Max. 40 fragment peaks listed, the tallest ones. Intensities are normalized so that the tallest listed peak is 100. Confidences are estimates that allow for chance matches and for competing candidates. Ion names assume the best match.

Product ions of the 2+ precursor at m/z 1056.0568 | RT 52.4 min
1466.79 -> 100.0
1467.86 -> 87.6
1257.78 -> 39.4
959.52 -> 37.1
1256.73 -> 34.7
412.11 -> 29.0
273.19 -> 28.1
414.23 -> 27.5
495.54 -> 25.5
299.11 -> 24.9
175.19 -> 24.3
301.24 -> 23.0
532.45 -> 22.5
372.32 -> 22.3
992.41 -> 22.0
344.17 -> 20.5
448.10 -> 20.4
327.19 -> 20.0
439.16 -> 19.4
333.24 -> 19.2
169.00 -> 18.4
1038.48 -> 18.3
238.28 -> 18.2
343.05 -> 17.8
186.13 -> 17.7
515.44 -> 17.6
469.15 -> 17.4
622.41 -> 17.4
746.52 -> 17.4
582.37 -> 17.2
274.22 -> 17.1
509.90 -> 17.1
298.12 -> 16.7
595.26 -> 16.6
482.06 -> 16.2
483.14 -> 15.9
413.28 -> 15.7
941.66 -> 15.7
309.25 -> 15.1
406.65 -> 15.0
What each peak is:
175.19 y1 +R
532.45 y5
746.52 y7 +TI
959.52 y9 +NV
1256.73 y12 +PAE
273.19 b3 +ASN
372.32 b4 +V
414.23 y4-17
941.66 y9-18
344.17 a4
1466.79 y14 or b15
Sequence: ASNVSSVPLPAENVTITAGQR
Reliability: very likely, 90%
Lower-ranked matches: n/a
PTMs: none | Chemical formula: C89H151N27O32 | Calculated monoisotopic mass: 2110.1018 Da | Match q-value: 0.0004 | Taxon: Homo sapiens

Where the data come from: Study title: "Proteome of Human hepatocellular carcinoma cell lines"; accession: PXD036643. Sample: Homo sapiens. Sample conditions: run type: fraction series; strain: HCCLM3; material: cultured cells; health: hepatocellular carcinoma; medium: DMEM with 10% fetal bovine serum; extract: whole-cell lysate tryptic peptides, high-pH reversed-phase fractionated; fraction: 4. Proteolytic enzyme: trypsin. Instrument: Q Exactive HF; fragmentation: HCD. The fragment scans are low resolution (about ±0.5 m/z).